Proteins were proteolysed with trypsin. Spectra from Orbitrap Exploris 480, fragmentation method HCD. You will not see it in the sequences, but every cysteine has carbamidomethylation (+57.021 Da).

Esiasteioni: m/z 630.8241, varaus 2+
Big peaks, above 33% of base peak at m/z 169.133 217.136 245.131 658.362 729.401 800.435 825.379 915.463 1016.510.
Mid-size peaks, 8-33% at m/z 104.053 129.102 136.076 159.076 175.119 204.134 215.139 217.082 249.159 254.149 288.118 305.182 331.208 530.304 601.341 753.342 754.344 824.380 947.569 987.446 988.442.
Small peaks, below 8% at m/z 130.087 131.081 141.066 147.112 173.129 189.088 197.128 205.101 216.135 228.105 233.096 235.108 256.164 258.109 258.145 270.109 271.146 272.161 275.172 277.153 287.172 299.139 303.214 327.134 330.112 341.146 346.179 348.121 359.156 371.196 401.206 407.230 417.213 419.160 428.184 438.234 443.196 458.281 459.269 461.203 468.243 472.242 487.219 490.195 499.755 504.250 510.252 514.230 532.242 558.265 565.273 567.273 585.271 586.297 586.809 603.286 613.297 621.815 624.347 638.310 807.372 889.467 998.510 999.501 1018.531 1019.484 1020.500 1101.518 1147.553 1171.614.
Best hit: LMTDAAGAAQGVR (confidence 99%)
Elemental formula: C51H89N17O18S
Precursor mass error: +3.5 ppm
Bonds covered: 12 of 12
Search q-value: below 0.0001
Neutral mass: 1259.634 Da
Order not shown by the fragments: none
Fragment assignments: 1016.510 [y11] | 658.362 [y7] | 729.401 [y8] | 217.136 [a2] | 800.435 [y9] | 915.463 [y10] | 245.131 [b2] | 530.304 [y5] | 288.118 [internal TDA] | 601.341 [y6] | 217.082 [internal TD] | 175.119 [y1] | 104.053 [imm. M] | 987.446 [b11] | 331.208 [y3] | 621.815 [p-H2O²⁺] | 346.179 [b3] | 1147.553 [y12] | 359.156 [internal TDAA] | 459.269 [y4] | 461.203 [b4] | 348.121 [internal MTD] | 419.160 [internal MTDA] | 565.273 [y12-H2O²⁺] | 233.096 [internal MT] | 514.230 [b5-H2O] | 585.271 [b6-H2O] | 504.250 [a5] | 532.242 [b5] | 443.196 [b4-H2O] | 258.109 [internal DAA] | 270.109 [internal TDA-H2O] | 330.112 [internal MTD-H2O] | 499.755 [y11-H2O²⁺] | 205.101 [internal MT-CO] | 603.286 [b6] | 189.088 [internal TD-CO]